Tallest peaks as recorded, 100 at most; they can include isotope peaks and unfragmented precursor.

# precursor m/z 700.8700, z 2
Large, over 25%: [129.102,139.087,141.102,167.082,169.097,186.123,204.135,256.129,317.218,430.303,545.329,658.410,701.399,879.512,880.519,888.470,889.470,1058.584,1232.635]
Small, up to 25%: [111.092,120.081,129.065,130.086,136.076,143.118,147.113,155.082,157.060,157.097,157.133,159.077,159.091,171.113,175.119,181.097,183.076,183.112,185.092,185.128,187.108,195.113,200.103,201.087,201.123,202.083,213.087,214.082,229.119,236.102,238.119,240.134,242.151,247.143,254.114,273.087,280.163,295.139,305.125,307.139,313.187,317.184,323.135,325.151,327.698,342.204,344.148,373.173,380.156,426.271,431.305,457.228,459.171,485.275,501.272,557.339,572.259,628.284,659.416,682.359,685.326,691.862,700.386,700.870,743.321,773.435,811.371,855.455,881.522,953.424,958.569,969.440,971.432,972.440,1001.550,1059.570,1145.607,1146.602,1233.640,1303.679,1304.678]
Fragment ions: 147.113 is y1 +K | 204.135 is y2 +G | 317.218 is y3 +L | 430.303 is y4 +L | 545.329 is y5 +D | 658.410 is y6 +L | 773.435 is y7 +D | 888.470 is y8 +D | 1001.550 is y9 +L | 1058.584 is y10 +G | 1145.607 is y11 +S | 1232.635 is y12 +S | 1303.679 is y13 +A | 169.097 is b2 +PA | 256.129 is b3 +S | 743.321 is b8 | 971.432 is b10 +LD | 129.102 is y1-H2O | 130.086 is y1-NH3 | 186.123 is y2-H2O | 187.108 is y2-NH3 | 238.119 is b3-H2O | 325.151 is b4-H2O | 953.424 is b10-H2O | 141.102 is a2 | 691.862 is parent-H2O^2 | 700.870 is parent^2 | 143.118 is int(GL-CO) | 159.077 is int(AS) | 171.113 is int(GL) | 201.123 is int(LD-CO) | 229.119 is int(LD) | 342.204 is int(LDL) | 344.148 is int(LDD) | 373.173 is int(SGLD) | 457.228 is int(LDDL) | 459.171 is int(DDLD) | 431.305 is y4 iso1 | 659.416 is y6 iso1 | 889.470 is y8 iso1 | 972.440 is b10 iso1 | 1146.602 is y11 iso1 | 1233.640 is y12 iso1 | 1304.678 is y13 iso1
Interpretation: PASSGLDDLDLLGK, near certain
PTMs: none; Formula: C60H101N15O23; Theoretical neutral mass: 1399.7195 Da; Mass error: +4.3 ppm; Cleavages seen: 13 of 13; Species: Homo sapiens; Observed mass: 1399.725 Da; Order not shown by the fragments: none

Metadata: The sample under study is from Homo sapiens. The experiment used HCD for fragmentation.